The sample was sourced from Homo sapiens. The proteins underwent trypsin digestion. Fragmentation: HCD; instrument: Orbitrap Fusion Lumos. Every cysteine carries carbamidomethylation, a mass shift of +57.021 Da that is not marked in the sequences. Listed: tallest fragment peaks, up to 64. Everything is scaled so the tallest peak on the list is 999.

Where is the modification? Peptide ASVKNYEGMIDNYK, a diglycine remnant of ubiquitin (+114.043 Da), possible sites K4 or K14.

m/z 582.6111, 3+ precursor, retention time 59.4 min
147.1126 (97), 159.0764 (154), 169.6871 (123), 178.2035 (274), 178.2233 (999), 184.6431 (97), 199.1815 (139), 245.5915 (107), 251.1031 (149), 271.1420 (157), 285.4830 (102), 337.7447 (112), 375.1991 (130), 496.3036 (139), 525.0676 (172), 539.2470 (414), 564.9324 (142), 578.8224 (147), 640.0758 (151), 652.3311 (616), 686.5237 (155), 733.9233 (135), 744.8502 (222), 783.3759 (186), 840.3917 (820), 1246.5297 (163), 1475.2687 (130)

Answer: K4 (ASVK(gg)NYEGMIDNYK). Compatible with y_4 at 539.2470, y_5 at 652.3311 and y_7 at 840.3917: K4. Not compatible: K14.

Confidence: secure
Marked peaks: 147.1126 -> y_1; 159.0764 -> b_2; 539.2470 -> y_4; 652.3311 -> y_5; 744.8502 -> y_11²⁺; 783.3759 -> y_6; 840.3917 -> y_7; 1246.5297 -> y_10